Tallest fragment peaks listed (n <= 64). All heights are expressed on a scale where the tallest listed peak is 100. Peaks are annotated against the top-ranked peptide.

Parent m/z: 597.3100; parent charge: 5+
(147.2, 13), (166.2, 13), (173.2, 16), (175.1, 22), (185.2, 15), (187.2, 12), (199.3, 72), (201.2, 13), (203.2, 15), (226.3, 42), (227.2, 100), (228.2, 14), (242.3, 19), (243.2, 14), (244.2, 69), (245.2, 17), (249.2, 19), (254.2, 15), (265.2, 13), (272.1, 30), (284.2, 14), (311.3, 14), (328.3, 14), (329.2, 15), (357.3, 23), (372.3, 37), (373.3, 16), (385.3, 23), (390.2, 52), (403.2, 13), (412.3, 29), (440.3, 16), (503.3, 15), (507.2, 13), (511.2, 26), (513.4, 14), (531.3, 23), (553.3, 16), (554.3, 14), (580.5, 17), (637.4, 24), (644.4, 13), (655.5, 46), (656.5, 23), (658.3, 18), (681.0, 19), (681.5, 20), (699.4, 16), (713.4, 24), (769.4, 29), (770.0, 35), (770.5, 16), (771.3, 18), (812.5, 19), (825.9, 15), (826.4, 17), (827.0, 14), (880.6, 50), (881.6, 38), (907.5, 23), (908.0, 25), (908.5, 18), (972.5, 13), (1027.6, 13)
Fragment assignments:
147.2  y1+ +K
244.2  y2+ +P
372.3  y3+ +K
655.5  y6+ +PAD
328.3  y6++
880.6  y8+ +PK
1027.6  y9+ +F
769.4  y14++
825.9  y15++ +L
907.5  y16++ +Y
203.2  b2+ +DS
403.2  b4+ +SL
531.3  b5+ +Q
644.4  b6+ +I
226.3  y2-H2O+
227.2  y2-NH3+
637.4  y6-H2O+
272.1  b3-H2O+
385.3  b4-H2O+
713.4  b7-H2O+
812.5  b8-H2O+
175.1  a2+
503.3  a5+
656.5  y6+ iso1
Best candidate: DSSLQISVIPEYLGNDSHFPKPADKPK
Chance of being right: 99%
PTMs: none; Formula: C134H208N34O43; Error: +0.1 ppm; Share of listed intensity explained: 47%; Neutral mass: 2981.514 Da

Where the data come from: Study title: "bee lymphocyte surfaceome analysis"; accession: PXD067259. Origin (species): Apis mellifera. Sample conditions: material: hemocytes; extract: cell-surface tryptic shaving peptides. Protein digestion was performed with trypsin. Precursors were fragmented using HCD; instrument: Orbitrap Exploris 240. Fragment tolerance: 0.5 m/z.